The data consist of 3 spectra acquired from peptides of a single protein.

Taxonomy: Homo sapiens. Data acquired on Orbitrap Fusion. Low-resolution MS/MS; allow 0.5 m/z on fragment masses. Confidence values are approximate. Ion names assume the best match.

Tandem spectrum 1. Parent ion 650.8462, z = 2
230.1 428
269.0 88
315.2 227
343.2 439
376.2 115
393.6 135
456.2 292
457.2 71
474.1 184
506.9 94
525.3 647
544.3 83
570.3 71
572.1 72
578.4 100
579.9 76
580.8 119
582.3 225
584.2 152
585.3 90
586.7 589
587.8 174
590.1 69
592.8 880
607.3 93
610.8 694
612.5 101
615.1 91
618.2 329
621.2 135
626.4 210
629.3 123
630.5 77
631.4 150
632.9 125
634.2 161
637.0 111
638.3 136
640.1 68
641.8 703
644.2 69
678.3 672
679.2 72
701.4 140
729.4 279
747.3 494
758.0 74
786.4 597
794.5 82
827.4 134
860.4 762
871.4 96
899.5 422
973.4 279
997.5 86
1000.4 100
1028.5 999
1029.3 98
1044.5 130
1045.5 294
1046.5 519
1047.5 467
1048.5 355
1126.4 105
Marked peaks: 474.1 = y4, 621.2 = y5 +F, 678.3 = y6 +G, 343.2 = b1 +[+229.1629]-L, 456.2 = b2 +L, 827.4 = b5 +S[+79.9663]GF, 997.5 = b7 +GL, 1126.4 = b8 +E, 747.3 = y7-H3PO4, 860.4 = y8-H3PO4, 525.3 = b3-H3PO4, 582.3 = b4-H3PO4, 729.4 = b5-H3PO4, 786.4 = b6-H3PO4, 899.5 = b7-H3PO4, 1028.5 = b8-H3PO4, 315.2 = a1, 641.8 = parent-H2O²⁺, 679.2 = y6 M+1, 1029.3 = b8-H3PO4 M+1
Proposed peptide: [+229.1629]-LLS[+79.9663]GFGLER, probability 99%

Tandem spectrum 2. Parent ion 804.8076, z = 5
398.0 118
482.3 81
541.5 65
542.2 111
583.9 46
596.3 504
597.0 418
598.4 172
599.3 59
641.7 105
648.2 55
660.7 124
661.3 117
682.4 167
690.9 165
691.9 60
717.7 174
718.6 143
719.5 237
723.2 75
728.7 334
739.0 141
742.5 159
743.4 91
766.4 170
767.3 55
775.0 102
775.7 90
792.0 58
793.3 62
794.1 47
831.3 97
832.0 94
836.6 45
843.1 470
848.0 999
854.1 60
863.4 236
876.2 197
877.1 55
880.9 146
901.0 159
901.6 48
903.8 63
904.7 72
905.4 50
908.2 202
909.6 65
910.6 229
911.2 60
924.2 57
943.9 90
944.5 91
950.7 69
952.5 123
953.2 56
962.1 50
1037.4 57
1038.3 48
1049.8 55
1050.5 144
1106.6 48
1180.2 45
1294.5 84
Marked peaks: 596.3 = y10²⁺, 717.7 = y12²⁺ +LE, 775.0 = y13²⁺ +D, 641.7 = y16³⁺ +LM[+15.9949]L, 728.7 = y18³⁺ +NM[+15.9949], 766.4 = y19³⁺ +L, 843.1 = y21³⁺ +ET, 909.6 = y23³⁺ +SI, 924.2 = b6, 1037.4 = b7 +I, 1294.5 = b9 +EQ, 1050.5 = b16²⁺, 1106.6 = b17²⁺ +L, 1180.2 = b18²⁺ +M[+15.9949], 398.0 = y5²⁺ or b5²⁺, 952.5 = y24³⁺ or y16-H2O²⁺, 1038.3 = b7 M+1
Proposed peptide: [+229.1629]-AAS[+79.9663]QQEIEQSIETLNM[+15.9949]LM[+15.9949]LDLEPASAAAPLHK[+229.1629], probability 95%

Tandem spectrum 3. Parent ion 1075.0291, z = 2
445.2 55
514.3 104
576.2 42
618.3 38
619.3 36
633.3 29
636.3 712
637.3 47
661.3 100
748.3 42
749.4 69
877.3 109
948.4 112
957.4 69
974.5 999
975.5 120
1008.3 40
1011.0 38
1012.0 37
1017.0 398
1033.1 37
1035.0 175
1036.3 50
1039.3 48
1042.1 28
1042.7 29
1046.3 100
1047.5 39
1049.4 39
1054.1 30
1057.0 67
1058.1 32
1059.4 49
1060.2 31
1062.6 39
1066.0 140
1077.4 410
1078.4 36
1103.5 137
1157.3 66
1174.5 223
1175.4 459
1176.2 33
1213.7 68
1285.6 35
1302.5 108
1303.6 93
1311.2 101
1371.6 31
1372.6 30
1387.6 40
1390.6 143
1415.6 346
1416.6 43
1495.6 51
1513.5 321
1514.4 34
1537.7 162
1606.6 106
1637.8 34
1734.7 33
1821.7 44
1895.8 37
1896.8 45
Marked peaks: 636.3 = y6, 749.4 = y7 +L, 974.5 = y9 +PQ, 1103.5 = y10 +E, 1174.5 = y11 +A, 1303.6 = y12 +E, 1390.6 = y13 +S, 1537.7 = y14 +F, 445.2 = b2 +[+229.1629]-SQ, 1046.3 = b7, 1175.4 = b8 +E, 1513.5 = b11 +PQL, 618.3 = y6-H2O, 1285.6 = y12-H2O, 1606.6 = y15-H3PO4, 1734.7 = y16-H3PO4, 514.3 = b3-H3PO4, 661.3 = b4-H3PO4, 748.3 = b5-H3PO4, 948.4 = b7-H3PO4, 1077.4 = b8-H3PO4, 1157.3 = b8-H2O, 1302.5 = b10-H3PO4, 1415.6 = b11-H3PO4, 1495.6 = b11-H2O, 877.3 = b6-H3PO4 or y8, 1066.0 = parent-H2O²⁺, 637.3 = y6 M+1, 975.5 = y9 M+1, 1078.4 = b8-H3PO4 M+1, 1176.2 = b8 M+1, 1416.6 = b11-H3PO4 M+1, 1514.4 = b11 M+1
Proposed peptide: [+229.1629]-SQS[+79.9663]FSEAEPQLPPAPVR, probability 90%

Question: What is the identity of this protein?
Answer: Tensin-1 (TNS1, Q9HBL0).